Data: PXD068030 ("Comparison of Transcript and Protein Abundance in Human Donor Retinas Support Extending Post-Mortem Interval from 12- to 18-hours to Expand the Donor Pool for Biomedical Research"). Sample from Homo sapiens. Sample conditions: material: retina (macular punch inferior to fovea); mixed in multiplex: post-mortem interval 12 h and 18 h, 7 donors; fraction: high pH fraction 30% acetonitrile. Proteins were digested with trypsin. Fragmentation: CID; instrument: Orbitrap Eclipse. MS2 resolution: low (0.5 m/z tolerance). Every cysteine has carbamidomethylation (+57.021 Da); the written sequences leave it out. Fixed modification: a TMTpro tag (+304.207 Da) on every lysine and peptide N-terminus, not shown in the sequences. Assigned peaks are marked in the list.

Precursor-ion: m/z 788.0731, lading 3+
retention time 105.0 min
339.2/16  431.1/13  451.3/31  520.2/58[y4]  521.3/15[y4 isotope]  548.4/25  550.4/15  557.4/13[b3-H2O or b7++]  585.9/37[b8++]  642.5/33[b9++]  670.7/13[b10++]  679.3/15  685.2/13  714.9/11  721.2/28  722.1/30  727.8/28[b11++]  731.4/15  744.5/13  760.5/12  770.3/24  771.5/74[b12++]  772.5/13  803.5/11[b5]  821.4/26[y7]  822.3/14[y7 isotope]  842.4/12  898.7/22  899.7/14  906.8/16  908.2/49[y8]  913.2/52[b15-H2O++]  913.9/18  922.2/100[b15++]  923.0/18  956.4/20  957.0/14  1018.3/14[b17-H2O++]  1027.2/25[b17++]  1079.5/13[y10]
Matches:
* VGNVEYFGLGNSPGFPLQY - 90%
Chemical formula: C105[13C]7H161N23[15N]2O31
Precursor error: +0.4 ppm
Explained intensity: 59%
Backbone bonds with an ion: 8 of 18
Neutral mass: 2361.197 Da
Termini: one end was not made by the enzyme
Residues whose order the peaks leave open: V1-E5, Y6-G8, P13-F15, P16-L17, Q18-Y19